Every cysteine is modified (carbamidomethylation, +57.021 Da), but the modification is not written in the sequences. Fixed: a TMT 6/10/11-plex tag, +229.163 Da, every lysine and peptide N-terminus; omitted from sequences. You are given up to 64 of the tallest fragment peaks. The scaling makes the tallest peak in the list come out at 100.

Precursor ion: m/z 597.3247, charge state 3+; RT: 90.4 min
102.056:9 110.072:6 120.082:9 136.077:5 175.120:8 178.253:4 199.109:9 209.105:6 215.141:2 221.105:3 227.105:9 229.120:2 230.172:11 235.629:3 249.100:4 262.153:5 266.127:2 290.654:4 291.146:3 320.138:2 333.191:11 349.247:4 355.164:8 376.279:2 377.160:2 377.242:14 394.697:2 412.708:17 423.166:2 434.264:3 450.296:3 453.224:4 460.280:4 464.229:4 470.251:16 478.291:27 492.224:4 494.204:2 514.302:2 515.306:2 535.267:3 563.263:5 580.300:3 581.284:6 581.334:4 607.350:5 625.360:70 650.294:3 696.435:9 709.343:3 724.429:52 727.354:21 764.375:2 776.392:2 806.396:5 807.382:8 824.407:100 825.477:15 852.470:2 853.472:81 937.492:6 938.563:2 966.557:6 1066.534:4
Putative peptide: FTFVEIPEQHASR (prob. 99%)
PTMs: only the fixed ones
Molecular formula: C79[13C]4H125N20[15N]O23
Error: +9.0 ppm
Share of listed intensity explained: 92%
Observed mass: 1788.952 Da
Marked peaks: imm(E) 102.056, imm(H) 110.072, imm(F) 120.082, y1 175.120, internal PE-CO 199.109, internal HA 209.105, internal PE 227.105, internal VE 229.120, tag ion 230.172, y4^2+ 235.629, y2 262.153, internal QH 266.127, y5-H2O^2+ 290.654, y5-NH3^2+ 291.146, y3 333.191, a1 349.247, internal PEQ 355.164, b1 377.242, y7^2+ 412.708, a2 450.296, y4-NH3 453.224, b2-H2O 460.280, y4 470.251, b2 478.291, internal PEQH 492.224, internal PEQHA 563.263, y5-H2O 580.300, y5-NH3 581.284, b3-H2O 607.350, b3 625.360, internal PEQHAS 650.294, a4 696.435, y6-H2O 709.343, b4 724.429, y6 727.354, y7-H2O 806.396, y7-NH3 807.382, y7 824.407, a5 825.477, b5 853.472, y8 937.492, a6 938.563, b6 966.557, y9 1066.534

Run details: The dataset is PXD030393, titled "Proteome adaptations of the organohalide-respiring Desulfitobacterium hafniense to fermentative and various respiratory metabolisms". Species sampled: Desulfitobacterium hafniense DCB-2. Peptides were produced with trypsin as the protease. Instrument: Orbitrap Fusion Lumos, HCD.